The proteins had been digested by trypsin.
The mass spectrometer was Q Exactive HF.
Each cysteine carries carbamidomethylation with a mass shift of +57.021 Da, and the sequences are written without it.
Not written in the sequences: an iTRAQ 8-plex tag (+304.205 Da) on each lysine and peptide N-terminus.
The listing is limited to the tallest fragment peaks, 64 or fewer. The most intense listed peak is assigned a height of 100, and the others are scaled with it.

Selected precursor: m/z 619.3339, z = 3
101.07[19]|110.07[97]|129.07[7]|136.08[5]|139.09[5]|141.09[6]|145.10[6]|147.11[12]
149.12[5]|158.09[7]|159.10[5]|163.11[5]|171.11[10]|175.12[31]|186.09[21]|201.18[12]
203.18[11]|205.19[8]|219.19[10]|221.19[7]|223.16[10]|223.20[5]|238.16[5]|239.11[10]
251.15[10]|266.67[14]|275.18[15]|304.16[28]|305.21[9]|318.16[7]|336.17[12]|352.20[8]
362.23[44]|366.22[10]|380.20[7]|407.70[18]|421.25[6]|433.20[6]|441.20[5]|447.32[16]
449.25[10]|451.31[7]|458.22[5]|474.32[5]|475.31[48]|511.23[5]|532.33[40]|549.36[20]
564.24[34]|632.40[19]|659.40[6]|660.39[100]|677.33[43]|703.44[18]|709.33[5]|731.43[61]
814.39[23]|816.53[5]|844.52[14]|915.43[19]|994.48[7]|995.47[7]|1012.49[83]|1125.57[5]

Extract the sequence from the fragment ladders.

Neutral mass 1854.980 Da (precursor m/z 619.3339, 3+).

We read the y series from the C-terminus, starting from water plus a proton (19.018):
y1 175.12: +156.10 = R
y2 304.16: +129.04 = E
y3 433.20: +129.04 = E
y4 564.24: +131.04 = M
y5 677.33: +113.09 = L/I
y6 814.39: +137.06 = H
y7 915.43: +101.04 = T
y8 1012.49: +97.06 = P
y9 1125.57: +113.08 = L/I
Gap between the last y ion and the whole peptide (MH+): 730.42 = an unread stretch

Take a proton (1.007) as the start and read the b series from the N-terminus:
b1 362.23: +361.22 = G with the terminal +304.21
b2 475.31: +113.08 = L/I
b3 532.33: +57.02 = G
b4 660.39: +128.06 = Q
b5 731.43: +71.04 = A
b6 844.52: +113.09 = L/I

The spectrum is assigned to GLGQALPTHLMEER, calculated mass 1854.993 Da. The ladders do not distinguish L from I.

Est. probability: 99%
Assignments:
- imm(Q), 101.07
- imm(H), 110.07
- y1-17, 158.09
- int LG, 171.11
- y1, 175.12
- int GQ, 186.09
- int HL-28, 223.16
- int TH, 239.11
- int HL, 251.15
- y2, 304.16
- int PTH-18, 318.16
- int PTH, 336.17
- int THL, 352.20
- b1, 362.23
- y6^2, 407.70
- y3, 433.20
- a2, 447.32
- int LPTH, 449.25
- y7^2, 458.22
- b2, 475.31
- int HLME, 511.23
- b3, 532.33
- y4, 564.24
- a4, 632.40
- b4, 660.39
- y5, 677.33
- a5, 703.44
- int PTHLME, 709.33
- b5, 731.43
- y6, 814.39
- a6, 816.53
- b6, 844.52
- y7, 915.43
- y8-18, 994.48
- y8-17, 995.47
- y8, 1012.49
- y9, 1125.57